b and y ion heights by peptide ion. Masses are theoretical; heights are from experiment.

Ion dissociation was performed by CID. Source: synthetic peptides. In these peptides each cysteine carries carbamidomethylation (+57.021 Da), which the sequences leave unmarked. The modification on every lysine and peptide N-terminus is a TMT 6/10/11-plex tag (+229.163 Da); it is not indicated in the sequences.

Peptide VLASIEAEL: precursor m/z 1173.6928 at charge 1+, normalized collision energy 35
```
- 329.239 / 0.010 b1
- 442.323 / 0.110 b2
- 513.360 / 0.180 b3
- 600.392 / 0.240 b4
- 713.476 / 0.210 b5
- 842.518 / 0.640 b6
- 845.461 / 0.010 y8
- 913.556 / 0.570 b7
- 1042.598 / 1.000 b8
```

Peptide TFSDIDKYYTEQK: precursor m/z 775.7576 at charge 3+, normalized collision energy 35
```
- 331.218 / 0.030 b1
- 376.276 / 0.050 y1
- 478.286 / 0.030 b2
- 504.334 / 0.110 y2
- 565.318 / 0.030 b3
- 633.377 / 0.140 y3
- 680.345 / 0.290 b4
- 709.408 / 1.000 y7(2+)
- 714.892 / 0.170 b8(2+)
- 734.425 / 0.110 y4
- 793.429 / 0.020 b5
- 796.424 / 0.100 b9(2+)
- 823.464 / 0.460 y9(2+)
- 846.948 / 0.030 b10(2+)
- 897.488 / 0.110 y5
- 908.456 / 0.370 b6
- 911.469 / 0.160 b11(2+)
- 924.493 / 0.060 y11(2+)
- 975.498 / 0.080 b12(2+)
- 998.027 / 0.150 y12(2+)
- 1060.551 / 0.060 y6
```

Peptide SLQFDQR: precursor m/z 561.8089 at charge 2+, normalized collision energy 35
```
- 175.119 / 0.020 y1
- 303.178 / 0.760 y2
- 317.202 / 0.020 b1
- 430.286 / 0.040 b2
- 693.331 / 0.010 y5
- 705.413 / 0.040 b4
- 806.416 / 0.020 y6
- 820.440 / 1.000 b5
- 948.499 / 0.030 b6
```

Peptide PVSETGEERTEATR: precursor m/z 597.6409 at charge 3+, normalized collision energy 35
```
- 175.119 / 0.050 y1
- 276.167 / 0.020 y2
- 347.204 / 0.200 y3
- 367.201 / 0.290 y6(2+)
- 426.291 / 0.110 b2
- 431.723 / 1.000 y7(2+)
- 476.246 / 0.070 y4
- 496.244 / 0.020 y8(2+)
- 513.323 / 0.090 b3
- 524.755 / 0.020 y9(2+)
- 575.278 / 0.920 y10(2+)
- 577.294 / 0.320 y5
- 607.814 / 0.060 b9(2+)
- 642.366 / 0.440 b4
- 658.338 / 0.040 b10(2+)
- 683.316 / 0.080 y12(2+)
- 722.859 / 0.480 b11(2+)
- 733.395 / 0.090 y6
- 743.414 / 0.100 b5
- 758.378 / 0.220 b12(2+)
- 800.435 / 0.190 b6
- 808.902 / 0.330 b13(2+)
- 862.438 / 0.010 y7
- 929.478 / 0.410 b7
- 1058.520 / 0.070 b8
```

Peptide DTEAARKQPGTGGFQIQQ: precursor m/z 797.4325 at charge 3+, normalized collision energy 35
```
- 345.197 / 0.057 b1
- 575.287 / 0.057 b3
- 615.864 / 0.038 b7(2+)
- 679.893 / 0.170 b8(2+)
- 728.420 / 0.019 b9(2+)
- 756.930 / 0.038 b10(2+)
- 777.389 / 0.038 y7
- 835.965 / 0.038 b12(2+)
- 864.476 / 0.076 b13(2+)
- 872.986 / 0.019 y14(2+)
- 873.463 / 0.019 b6
- 908.505 / 0.132 y15(2+)
- 938.010 / 0.151 b14(2+)
- 1002.039 / 1.000 b15(2+)
- 1023.550 / 0.245 y17(2+)
- 1032.511 / 0.076 y10
- 1058.581 / 0.377 b16(2+)
- 1122.610 / 0.359 b17(2+)
- 1358.779 / 0.019 b8
```

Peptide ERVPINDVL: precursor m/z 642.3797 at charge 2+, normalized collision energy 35
```
- 359.213 / 0.010 b1
- 469.785 / 0.040 b6(2+)
- 515.314 / 0.020 b2
- 527.298 / 1.000 b7(2+)
- 576.832 / 0.220 b8(2+)
- 614.382 / 0.130 b3
- 670.377 / 0.010 y6
- 824.519 / 0.010 b5
- 925.547 / 0.010 y8
- 1053.589 / 0.020 b7
```

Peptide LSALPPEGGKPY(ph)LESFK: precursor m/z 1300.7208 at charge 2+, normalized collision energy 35
```
- 376.276 / 0.090 y1
- 430.286 / 0.110 b2
- 501.323 / 0.420 b3
- 523.344 / 0.060 y2
- 610.376 / 0.090 y3
- 614.407 / 1.000 b4
- 704.932 / 0.020 b10(2+)
- 711.460 / 0.060 b5
- 739.419 / 0.170 y4
- 775.425 / 0.010 y8(2+)
- 803.936 / 0.130 y9(2+)
- 832.447 / 0.070 y10(2+)
- 852.503 / 0.160 y5
- 874.973 / 0.040 b12(2+)
- 896.968 / 0.110 y11(2+)
- 931.515 / 0.030 b13(2+)
- 937.556 / 0.280 b7
- 945.494 / 0.550 y12(2+)
- 994.021 / 0.530 y13(2+)
- 994.577 / 0.320 b8
- 996.036 / 0.100 b14(2+)
- 1039.552 / 0.160 b15(2+)
- 1050.563 / 0.140 y14(2+)
- 1051.599 / 0.080 b9
- 1086.081 / 0.060 y15(2+)
- 1095.532 / 0.090 y6
- 1113.087 / 0.420 b16(2+)
- 1129.597 / 0.150 y16(2+)
- 1192.585 / 0.710 y7
- 1408.856 / 0.500 b10
- 1505.909 / 0.010 b11
- 1549.843 / 0.100 y8
- 1606.865 / 0.060 y9
- 1663.886 / 0.200 y10
- 1748.939 / 0.040 b12
- 1792.929 / 0.090 y11
- 1862.023 / 0.050 b13
- 1889.981 / 0.400 y12
- 1987.034 / 0.660 y13
- 1991.066 / 0.040 b14
```

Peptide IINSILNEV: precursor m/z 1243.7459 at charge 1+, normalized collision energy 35
```
- 456.338 / 0.110 b2
- 570.381 / 0.200 b3
- 657.413 / 0.390 b4
- 770.497 / 0.650 b5
- 883.581 / 0.670 b6
- 901.499 / 0.020 y8
- 997.624 / 0.510 b7
- 1126.667 / 1.000 b8
```

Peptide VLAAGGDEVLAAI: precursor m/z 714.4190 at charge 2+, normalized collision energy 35
```
- 584.397 / 0.500 b4
- 698.440 / 0.250 b6
- 942.509 / 0.250 b8
- 1041.578 / 1.000 b9
- 1154.662 / 0.500 b10
```

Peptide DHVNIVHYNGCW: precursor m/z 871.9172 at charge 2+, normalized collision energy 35
```
- 345.197 / 0.150 b1
- 365.128 / 0.040 y2
- 422.149 / 0.020 y3
- 454.264 / 0.050 b6(2+)
- 482.256 / 0.110 b2
- 522.793 / 0.250 b7(2+)
- 524.737 / 0.010 y8(2+)
- 536.192 / 0.040 y4
- 581.324 / 0.150 b3
- 604.325 / 0.140 b8(2+)
- 661.346 / 0.200 b9(2+)
- 689.857 / 0.140 b10(2+)
- 695.367 / 0.260 b4
- 699.255 / 0.150 y5
- 769.872 / 0.470 b11(2+)
- 808.451 / 0.580 b5
- 836.314 / 0.630 y6
- 907.520 / 1.000 b6
- 935.383 / 0.220 y7
- 1044.579 / 0.460 b7
- 1048.467 / 0.050 y8
- 1162.510 / 0.090 y9
- 1207.642 / 0.170 b8
- 1261.578 / 0.030 y10
- 1321.685 / 0.010 b9
- 1378.707 / 0.020 b10
- 1398.637 / 0.130 y11
```

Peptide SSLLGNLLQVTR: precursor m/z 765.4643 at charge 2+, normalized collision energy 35
```
- 276.167 / 0.060 y2
- 317.202 / 0.190 b1
- 375.235 / 0.080 y3
- 404.234 / 0.340 b2
- 450.767 / 0.020 y8(2+)
- 503.294 / 0.120 y4
- 517.318 / 0.610 b3
- 616.378 / 0.180 y5
- 630.402 / 0.570 b4
- 687.424 / 0.150 b5
- 729.462 / 0.160 y6
- 801.467 / 0.450 b6
- 843.505 / 0.130 y7
- 900.526 / 1.000 y8
- 914.551 / 0.490 b7
- 1013.610 / 0.600 y9
- 1027.635 / 0.390 b8
- 1126.694 / 0.260 y10
- 1155.693 / 0.250 b9
- 1213.726 / 0.350 y11
- 1254.762 / 0.160 b10
- 1355.810 / 0.130 b11
```

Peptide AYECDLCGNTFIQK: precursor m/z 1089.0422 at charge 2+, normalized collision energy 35
```
- 376.276 / 0.140 y1
- 464.271 / 0.090 b2
- 504.334 / 0.190 y2
- 593.313 / 0.170 b3
- 617.418 / 0.150 y3
- 753.344 / 0.070 b4
- 764.487 / 0.150 y4
- 792.889 / 0.010 y11(2+)
- 865.534 / 0.140 y5
- 868.371 / 1.000 b5
- 979.577 / 0.070 y6
- 981.455 / 0.230 b6
- 1036.599 / 0.270 y7
- 1141.486 / 0.160 b7
- 1196.630 / 0.270 y8
- 1198.507 / 0.070 b8
- 1309.714 / 0.540 y9
- 1312.550 / 0.130 b9
- 1413.598 / 0.070 b10
- 1424.740 / 0.110 y10
- 1560.666 / 0.100 b11
- 1584.771 / 0.150 y11
- 1673.750 / 0.150 b12
- 1713.814 / 0.050 y12
- 1801.809 / 0.130 b13
- 1876.877 / 0.080 y13
```

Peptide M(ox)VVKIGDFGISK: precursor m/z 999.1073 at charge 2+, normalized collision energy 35
```
- 376.276 / 0.060 y1
- 377.206 / 0.030 b1
- 463.308 / 0.100 y2
- 476.274 / 0.030 b2
- 476.769 / 0.010 y7(2+)
- 575.342 / 0.030 b3
- 576.392 / 0.030 y3
- 609.370 / 0.040 b7(2+)
- 633.413 / 0.090 y4
- 711.940 / 0.040 y9(2+)
- 761.474 / 0.070 y10(2+)
- 767.957 / 0.020 b10(2+)
- 780.482 / 1.000 y5
- 811.473 / 0.130 b11(2+)
- 895.509 / 0.050 y6
- 932.600 / 0.110 b4
- 952.530 / 0.260 y7
- 1045.684 / 0.130 b5
- 1065.614 / 0.160 y8
- 1102.706 / 0.030 b6
- 1217.733 / 0.540 b7
- 1364.801 / 0.040 b8
- 1421.823 / 0.030 b9
- 1422.872 / 0.130 y9
- 1521.940 / 0.070 y10
- 1534.907 / 0.060 b10
- 1621.009 / 0.060 y11
- 1621.939 / 0.050 b11
```